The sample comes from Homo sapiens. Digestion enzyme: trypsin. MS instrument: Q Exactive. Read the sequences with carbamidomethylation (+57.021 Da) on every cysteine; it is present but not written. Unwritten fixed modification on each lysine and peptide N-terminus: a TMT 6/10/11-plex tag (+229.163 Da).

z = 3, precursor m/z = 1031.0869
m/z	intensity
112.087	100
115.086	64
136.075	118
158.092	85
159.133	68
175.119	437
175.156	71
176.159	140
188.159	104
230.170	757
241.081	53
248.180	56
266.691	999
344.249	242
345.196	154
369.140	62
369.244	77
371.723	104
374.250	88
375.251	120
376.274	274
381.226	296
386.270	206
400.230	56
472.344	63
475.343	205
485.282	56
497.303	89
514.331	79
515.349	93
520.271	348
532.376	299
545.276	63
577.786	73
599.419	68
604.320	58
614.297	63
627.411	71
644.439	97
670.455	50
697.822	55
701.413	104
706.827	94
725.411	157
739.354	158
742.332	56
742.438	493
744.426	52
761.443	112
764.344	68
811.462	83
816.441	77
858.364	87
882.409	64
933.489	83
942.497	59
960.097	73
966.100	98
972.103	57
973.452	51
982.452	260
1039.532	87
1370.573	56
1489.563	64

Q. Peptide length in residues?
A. The peptide has 20 residues.

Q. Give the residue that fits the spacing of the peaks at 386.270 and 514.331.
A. They sit 128.061 apart, and that matches glutamine (Q) (residue mass 128.059).

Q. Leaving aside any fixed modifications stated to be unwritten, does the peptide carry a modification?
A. Yes, namely phosphorylation on S5 and phosphorylation on S6.

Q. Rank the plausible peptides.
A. RQIDS(+79.97)S(+79.97)EEDDDEEDYDNDKR
Match confidence: almost certain

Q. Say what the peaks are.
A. immonium R-NH3 at 112.09, immonium Y at 136.08, y(1)-NH3 at 158.09, y(1) at 175.12, intact tag at 230.17, y(2)++ at 266.69, b(4)++ at 371.72, y(4)++ at 381.23, b(1) at 386.27, b(2)-NH3 at 497.30, b(2) at 514.33, y(2)-NH3 at 515.35, y(6)++ at 520.27, y(2) at 532.38, y(7)++ at 577.79, a(3) at 599.42, b(3) at 627.41, y(9)-H2O++ at 697.82, y(9)++ at 706.83, b(4)-NH3 at 725.41, b(4) at 742.44, y(4)-NH3 at 744.43, y(4) at 761.44, y(10)++ at 764.34, b(5)-H3PO4 at 811.46, y(6) at 1039.53

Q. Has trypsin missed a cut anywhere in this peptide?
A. The chain stayed uncut after R1 and K19, which makes 2.

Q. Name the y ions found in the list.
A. y1, y2, y4, y6, y7, y9 and y10.

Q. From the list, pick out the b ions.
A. b1, b2, b3 and b4.